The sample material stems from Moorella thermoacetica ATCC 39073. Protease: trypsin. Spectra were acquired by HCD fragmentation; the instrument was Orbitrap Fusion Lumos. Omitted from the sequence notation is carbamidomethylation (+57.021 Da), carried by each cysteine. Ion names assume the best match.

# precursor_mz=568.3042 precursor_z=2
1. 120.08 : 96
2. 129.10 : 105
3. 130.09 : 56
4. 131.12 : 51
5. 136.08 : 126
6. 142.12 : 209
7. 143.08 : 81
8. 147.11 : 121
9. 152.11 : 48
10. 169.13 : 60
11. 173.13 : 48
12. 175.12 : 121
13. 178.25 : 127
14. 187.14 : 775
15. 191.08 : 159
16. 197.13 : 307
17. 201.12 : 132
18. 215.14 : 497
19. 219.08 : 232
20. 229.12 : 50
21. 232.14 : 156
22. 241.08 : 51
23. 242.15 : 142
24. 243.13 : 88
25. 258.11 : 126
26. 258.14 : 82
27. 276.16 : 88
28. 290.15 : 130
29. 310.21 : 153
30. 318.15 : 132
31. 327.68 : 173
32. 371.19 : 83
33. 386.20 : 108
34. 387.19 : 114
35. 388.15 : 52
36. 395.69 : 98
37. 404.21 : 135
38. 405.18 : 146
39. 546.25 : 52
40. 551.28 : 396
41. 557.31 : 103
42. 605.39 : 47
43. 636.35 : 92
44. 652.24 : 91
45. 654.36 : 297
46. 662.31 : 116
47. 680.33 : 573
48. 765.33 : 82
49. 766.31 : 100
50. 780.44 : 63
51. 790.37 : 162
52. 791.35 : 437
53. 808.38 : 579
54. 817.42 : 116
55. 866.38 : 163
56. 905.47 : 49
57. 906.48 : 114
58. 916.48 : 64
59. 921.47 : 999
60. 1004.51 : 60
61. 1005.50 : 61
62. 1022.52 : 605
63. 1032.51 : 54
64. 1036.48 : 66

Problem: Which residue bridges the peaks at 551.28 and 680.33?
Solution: The interval measures 129.05 and matches glutamate (E), residue mass 129.04.

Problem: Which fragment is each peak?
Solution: {"y1 +K": 147.11, "y2 +E": 276.16, "y3 +Q": 404.21, "y4 +F": 551.28, "y5 +E": 680.33, "y6 +Q": 808.38, "y7 +L": 921.47, "y8 +T": 1022.52, "b2 +IT": 215.14, "y1-H2O": 129.10, "y1-NH3": 130.09, "y2-H2O": 258.14, "y3-H2O": 386.20, "y3-NH3": 387.19, "y5-H2O": 662.31, "y6-H2O": 790.37, "y6-NH3": 791.35, "y6-H2O++": 395.69, "y8-H2O": 1004.51, "y8-NH3": 1005.50, "b2-H2O": 197.13, "b3-H2O": 310.21, "a2": 187.14, "int(LQ)": 242.15, "int(QE)": 258.11, "int(LQE)": 371.19, "int(QEF)": 405.18, "Imm-F": 120.08}

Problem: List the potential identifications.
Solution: ITLQEFQEK - confident, 99%
Probably co-isolated: SMVYPPLDGR (2+), giving y1 175.12, b2 219.08, y2 232.14, b3 318.15, y5 557.31, y6 654.36, y7 817.42